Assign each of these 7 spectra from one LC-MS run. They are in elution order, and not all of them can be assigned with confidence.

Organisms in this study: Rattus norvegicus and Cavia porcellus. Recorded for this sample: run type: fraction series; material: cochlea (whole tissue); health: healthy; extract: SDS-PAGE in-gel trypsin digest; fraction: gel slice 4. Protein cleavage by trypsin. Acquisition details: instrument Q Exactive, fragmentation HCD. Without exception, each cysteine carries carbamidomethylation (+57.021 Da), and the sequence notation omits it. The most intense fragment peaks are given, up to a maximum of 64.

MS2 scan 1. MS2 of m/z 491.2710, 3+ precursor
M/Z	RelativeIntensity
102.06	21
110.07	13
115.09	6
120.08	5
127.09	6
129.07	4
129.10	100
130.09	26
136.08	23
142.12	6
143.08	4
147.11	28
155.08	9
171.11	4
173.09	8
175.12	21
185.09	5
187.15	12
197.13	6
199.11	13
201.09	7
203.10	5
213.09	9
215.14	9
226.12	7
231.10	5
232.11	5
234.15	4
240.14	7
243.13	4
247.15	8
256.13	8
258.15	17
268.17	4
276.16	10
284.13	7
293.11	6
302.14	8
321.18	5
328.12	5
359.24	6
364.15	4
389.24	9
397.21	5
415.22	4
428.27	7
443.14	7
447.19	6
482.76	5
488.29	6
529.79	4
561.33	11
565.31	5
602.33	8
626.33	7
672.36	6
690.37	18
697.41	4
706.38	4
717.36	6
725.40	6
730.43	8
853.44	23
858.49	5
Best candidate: not identified

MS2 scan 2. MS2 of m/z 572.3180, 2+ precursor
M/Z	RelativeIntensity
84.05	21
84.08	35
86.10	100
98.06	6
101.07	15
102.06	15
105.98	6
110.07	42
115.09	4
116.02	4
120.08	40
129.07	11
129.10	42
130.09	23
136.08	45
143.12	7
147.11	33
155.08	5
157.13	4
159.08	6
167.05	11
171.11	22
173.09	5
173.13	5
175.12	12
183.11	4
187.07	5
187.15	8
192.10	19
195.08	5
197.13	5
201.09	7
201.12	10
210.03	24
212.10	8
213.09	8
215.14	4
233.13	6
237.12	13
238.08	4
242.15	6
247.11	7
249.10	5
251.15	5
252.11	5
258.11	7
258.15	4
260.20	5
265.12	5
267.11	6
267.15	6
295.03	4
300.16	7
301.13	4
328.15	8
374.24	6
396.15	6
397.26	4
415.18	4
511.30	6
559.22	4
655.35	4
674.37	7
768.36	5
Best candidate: IGAEVYHNLK
Match confidence: fairly high, 95%
Mass error: +11.4 ppm; Matched intensity: 55%; Residues the ladder does not order: I1-G2, E4-V5
Marked peaks:
86.10  immonium L/I
136.08  immonium Y
129.10  y1-H2O
110.07  immonium H
84.08  immonium K-NH3
147.11  y1
130.09  y1-NH3
171.11  b2
84.05  immonium E-H2O
102.06  immonium E
674.37  y5
143.12  a2
258.11  internal-GAE
300.16  internal-AEV
374.24  y3
242.15  b3
511.30  y4
260.20  y2
415.18  internal-YHN

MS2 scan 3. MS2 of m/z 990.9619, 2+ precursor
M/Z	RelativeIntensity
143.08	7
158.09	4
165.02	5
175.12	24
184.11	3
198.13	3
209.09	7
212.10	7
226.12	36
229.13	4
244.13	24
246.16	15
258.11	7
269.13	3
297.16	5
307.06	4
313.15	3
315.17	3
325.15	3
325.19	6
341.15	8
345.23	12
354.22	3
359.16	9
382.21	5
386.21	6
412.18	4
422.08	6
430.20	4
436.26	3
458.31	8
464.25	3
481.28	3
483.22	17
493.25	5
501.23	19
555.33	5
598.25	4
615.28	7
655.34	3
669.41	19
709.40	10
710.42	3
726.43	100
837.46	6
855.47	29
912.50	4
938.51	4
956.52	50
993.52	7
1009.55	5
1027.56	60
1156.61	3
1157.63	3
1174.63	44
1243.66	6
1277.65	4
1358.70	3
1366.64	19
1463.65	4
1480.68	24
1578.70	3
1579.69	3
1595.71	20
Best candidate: unassigned

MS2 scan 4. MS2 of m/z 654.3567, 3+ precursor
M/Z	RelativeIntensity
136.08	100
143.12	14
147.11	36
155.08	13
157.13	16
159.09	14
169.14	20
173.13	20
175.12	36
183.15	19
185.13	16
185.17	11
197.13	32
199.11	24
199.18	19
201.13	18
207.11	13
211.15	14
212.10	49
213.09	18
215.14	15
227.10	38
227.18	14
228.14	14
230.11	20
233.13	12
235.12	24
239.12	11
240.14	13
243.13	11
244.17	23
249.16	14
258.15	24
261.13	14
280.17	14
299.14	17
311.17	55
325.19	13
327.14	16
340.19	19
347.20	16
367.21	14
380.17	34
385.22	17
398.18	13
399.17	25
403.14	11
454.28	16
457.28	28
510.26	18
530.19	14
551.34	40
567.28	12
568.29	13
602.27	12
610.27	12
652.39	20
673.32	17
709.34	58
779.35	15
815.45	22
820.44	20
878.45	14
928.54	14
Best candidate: not identified

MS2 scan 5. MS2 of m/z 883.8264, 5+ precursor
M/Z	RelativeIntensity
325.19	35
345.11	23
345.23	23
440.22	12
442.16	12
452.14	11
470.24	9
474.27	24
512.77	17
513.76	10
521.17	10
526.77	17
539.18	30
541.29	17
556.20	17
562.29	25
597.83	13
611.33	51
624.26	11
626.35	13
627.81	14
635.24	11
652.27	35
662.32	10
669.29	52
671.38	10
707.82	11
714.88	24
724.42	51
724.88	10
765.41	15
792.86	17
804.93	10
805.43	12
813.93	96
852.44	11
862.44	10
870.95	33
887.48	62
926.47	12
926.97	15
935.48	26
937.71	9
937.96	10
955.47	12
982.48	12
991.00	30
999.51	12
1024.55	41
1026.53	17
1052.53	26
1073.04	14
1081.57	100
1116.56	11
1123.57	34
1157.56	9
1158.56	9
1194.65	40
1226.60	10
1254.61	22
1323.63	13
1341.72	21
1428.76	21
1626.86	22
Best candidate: DDNPNLPPFQRPEAEAMCTSFQENPTSFLGHYLHEVAR
Match confidence: high, 99%
Mass error: +17.8 ppm; Matched intensity: 74%; Residues the ladder does not order: D1-N3, P7-T19, V36-R38
Marked peaks:
1081.57  y9
813.93  y14(2+)
887.48  y7
669.29  b6
724.42  y6
611.33  y5
1024.55  y8
1194.65  y10
325.19  internal-PNL
652.27  b6-NH3
870.95  y15(2+)
991.00  y17-NH3(2+)
539.18  b5-NH3
935.48  y16(2+)
474.27  y4
714.88  y12(2+)
345.23  y3
345.11  b3
1626.86  y14
1428.76  y12
1341.72  y11
556.20  b5
541.29  y9(2+)
512.77  y8(2+)
926.97  y16-NH3(2+)
765.41  y13(2+)
1073.04  y18(2+)
626.35  internal-PPFQR
597.83  y10(2+)
926.47  y16-H2O(2+)
999.51  y17(2+)
805.43  y14-H2O(2+) iso1
442.16  b4
1116.56  y19(2+)
862.44  y15-NH3(2+)
804.93  y14-H2O(2+)
470.24  internal-PPFQ
1158.56  y20-NH3(2+)

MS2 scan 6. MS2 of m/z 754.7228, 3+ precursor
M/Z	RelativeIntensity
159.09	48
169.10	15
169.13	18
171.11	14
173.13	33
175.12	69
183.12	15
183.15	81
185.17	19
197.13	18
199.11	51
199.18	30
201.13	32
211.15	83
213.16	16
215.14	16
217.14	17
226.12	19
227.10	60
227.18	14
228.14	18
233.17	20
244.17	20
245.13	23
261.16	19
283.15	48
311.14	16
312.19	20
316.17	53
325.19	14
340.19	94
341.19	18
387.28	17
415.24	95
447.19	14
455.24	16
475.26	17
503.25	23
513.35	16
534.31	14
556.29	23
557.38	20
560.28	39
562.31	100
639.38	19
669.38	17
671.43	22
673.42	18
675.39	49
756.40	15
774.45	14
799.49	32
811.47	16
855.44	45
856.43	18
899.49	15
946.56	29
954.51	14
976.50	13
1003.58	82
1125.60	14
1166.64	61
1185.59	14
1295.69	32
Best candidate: no confident match

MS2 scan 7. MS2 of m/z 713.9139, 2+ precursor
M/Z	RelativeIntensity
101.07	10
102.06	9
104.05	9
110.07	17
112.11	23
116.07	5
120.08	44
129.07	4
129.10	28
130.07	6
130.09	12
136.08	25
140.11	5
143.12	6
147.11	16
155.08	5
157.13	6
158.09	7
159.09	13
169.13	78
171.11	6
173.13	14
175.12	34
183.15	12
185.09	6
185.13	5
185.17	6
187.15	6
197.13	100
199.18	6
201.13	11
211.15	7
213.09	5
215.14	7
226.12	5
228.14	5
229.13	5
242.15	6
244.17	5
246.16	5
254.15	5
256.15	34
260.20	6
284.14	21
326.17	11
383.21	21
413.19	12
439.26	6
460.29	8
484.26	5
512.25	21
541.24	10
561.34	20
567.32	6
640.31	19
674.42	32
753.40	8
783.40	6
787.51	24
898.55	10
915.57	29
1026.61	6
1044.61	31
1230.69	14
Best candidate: RVRNLLYEHAR
Match confidence: low, 50%
Marked peaks:
175.12  y1
1044.61  b8
915.57  b7
136.08  immonium Y
383.21  y3
512.25  y4
110.07  immonium H
898.55  b7-NH3
102.06  immonium E
158.09  y1-NH3
1026.61  b8-H2O
246.16  y2
229.13  y2-NH3